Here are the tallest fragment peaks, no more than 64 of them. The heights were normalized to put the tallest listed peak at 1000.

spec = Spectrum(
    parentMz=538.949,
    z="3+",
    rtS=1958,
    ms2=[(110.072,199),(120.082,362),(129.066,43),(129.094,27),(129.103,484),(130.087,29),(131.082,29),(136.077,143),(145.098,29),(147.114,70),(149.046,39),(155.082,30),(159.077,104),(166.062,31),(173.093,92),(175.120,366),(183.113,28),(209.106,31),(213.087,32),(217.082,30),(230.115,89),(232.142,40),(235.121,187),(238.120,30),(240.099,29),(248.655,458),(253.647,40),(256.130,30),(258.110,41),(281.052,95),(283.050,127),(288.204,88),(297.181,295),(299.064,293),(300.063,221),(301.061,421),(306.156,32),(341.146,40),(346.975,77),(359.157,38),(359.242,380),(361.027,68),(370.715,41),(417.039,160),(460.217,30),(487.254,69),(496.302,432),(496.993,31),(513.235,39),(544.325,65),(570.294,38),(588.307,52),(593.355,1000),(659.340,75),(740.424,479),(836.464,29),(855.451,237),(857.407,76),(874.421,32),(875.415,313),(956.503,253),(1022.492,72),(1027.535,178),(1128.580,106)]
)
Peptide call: KTGAQ[Deamidated]TATDFPHAIR [0.99]
Chemical formula: C70H111N21O23; Share of listed intensity explained: 70%; Bond coverage: 10 of 14; Protein match: Aminopeptidase O (AOPEP, Q8N6M6); Residues: 231-245; Organism: Homo sapiens; Residues the ladder does not order: K1-Q5
Matched peaks:
y5 593.355
y6 740.424
y4 2+ 248.655
y4 496.302
y3 359.242
y1 175.120
imm F 120.082
b9 875.415
y5 2+ 297.181
y8 956.503
y7 855.451
imm H 110.072
internal PH 235.121
y9 1027.535
y10 1128.580
internal TG 159.077
internal TA 173.093
internal TGA 230.115
y2 288.204
b9-H2O 857.407
b7 659.340
b10 1022.492
b5 487.254
b6 588.307
internal GA 129.066
y6 2+ 370.715
internal GAQ[Deamidated] 258.110
b6-H2O 570.294
internal TGAQ[Deamidated] 359.157
internal PHA 306.156
internal HA 209.106
internal TD 217.082
internal TA-H2O 155.082
internal TG-CO 131.082
internal TA-CO 145.098

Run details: Derived from Homo sapiens. The digest was prepared with trypsin. Ions fragmented via HCD.